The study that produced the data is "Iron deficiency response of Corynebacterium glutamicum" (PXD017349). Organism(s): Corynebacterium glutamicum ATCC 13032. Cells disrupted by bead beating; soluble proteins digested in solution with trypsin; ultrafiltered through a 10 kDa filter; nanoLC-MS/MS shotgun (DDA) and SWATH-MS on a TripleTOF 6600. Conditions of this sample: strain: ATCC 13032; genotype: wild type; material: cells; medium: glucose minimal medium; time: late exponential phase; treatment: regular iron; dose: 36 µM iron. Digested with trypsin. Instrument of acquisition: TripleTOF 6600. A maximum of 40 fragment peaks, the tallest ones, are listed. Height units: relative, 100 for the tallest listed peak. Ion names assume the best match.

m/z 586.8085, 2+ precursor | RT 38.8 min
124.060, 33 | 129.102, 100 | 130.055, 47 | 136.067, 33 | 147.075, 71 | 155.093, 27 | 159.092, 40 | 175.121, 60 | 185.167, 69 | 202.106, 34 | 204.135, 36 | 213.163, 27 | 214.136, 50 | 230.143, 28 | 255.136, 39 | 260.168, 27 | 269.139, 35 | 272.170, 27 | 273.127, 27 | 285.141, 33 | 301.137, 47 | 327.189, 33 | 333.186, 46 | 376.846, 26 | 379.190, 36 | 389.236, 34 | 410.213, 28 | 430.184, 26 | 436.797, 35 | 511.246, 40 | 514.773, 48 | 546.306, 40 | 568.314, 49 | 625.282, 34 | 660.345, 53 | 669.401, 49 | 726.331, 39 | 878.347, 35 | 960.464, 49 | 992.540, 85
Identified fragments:
mz,ion
159.092,immonium W
175.121,y1
185.167,a2
213.163,b2
333.186,y3
546.306,y5
660.345,y6
960.464,y8
Assignment: IVNWNVNSAR - confident, 99%
Modified residues: none
Molecular formula: C51H81N17O15
Calculated monoisotopic mass: 1171.6098 Da
Error: -6.3 ppm
Matched intensity: 23%
Backbone bonds with an ion: 5 of 9
Species: Corynebacterium glutamicum
Precursor neutral mass: 1171.602 Da